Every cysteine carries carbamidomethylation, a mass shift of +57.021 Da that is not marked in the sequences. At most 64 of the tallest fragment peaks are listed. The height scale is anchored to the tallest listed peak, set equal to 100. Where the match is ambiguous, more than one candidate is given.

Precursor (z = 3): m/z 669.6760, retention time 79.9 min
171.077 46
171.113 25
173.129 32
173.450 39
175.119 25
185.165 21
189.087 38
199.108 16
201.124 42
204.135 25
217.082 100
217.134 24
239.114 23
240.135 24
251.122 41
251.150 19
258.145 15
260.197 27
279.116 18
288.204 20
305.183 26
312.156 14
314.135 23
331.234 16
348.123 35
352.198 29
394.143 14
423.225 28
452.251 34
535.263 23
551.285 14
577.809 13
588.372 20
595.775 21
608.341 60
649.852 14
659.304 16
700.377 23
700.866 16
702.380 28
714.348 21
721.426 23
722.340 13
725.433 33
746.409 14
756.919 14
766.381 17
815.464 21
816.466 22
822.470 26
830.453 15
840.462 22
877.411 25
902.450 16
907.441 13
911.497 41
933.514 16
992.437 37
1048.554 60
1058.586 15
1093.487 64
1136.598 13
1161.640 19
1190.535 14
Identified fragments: y2 +LK at 260.20, y3 +A at 331.23, y6 +SGL at 588.37, y7 +H at 725.43, y8 +D at 840.46, y9 +A at 911.50, y10 +H at 1048.55, y11 +L at 1161.64, y12^2 +H at 649.85, y13^2 +T at 700.38, y14^2 +L at 756.92, y15^2 +F at 830.45, b2 +TD at 217.08, b3 +M at 348.12, a2 at 189.09, internal SGL-H2O at 240.14, internal SGL at 258.15, internal LTH at 352.20
Likeliest peptide: TDMFLTHLHADHSGLALK (confidence 99%)
Formula: C89H139N25O26S
Calculated monoisotopic mass: 2006.0044 Da
Bond coverage: 13 of 17
Protein: Metallo-beta-lactamase domain protein (HMPREF0397_1738, D5REV3)
Measured neutral mass: 2006.006 Da
Looks chimeric with: MFDKLEEVVAR, charge 2, m/z 668.85; its peaks: y1 at 175.12, b2 at 279.12, b3 at 394.14, y6 at 702.38, y7 at 815.46, y9 at 1058.59

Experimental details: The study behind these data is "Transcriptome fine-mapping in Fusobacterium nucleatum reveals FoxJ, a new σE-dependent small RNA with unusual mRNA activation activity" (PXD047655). Organism: Fusobacterium nucleatum subsp. nucleatum ATCC 23726. Recorded for this sample: strain: ATCC 23726; material: cells; genome: NZ_CP028109.1. Digestion enzyme: trypsin. The spectra come from Orbitrap Fusion, and fragmentation was by HCD.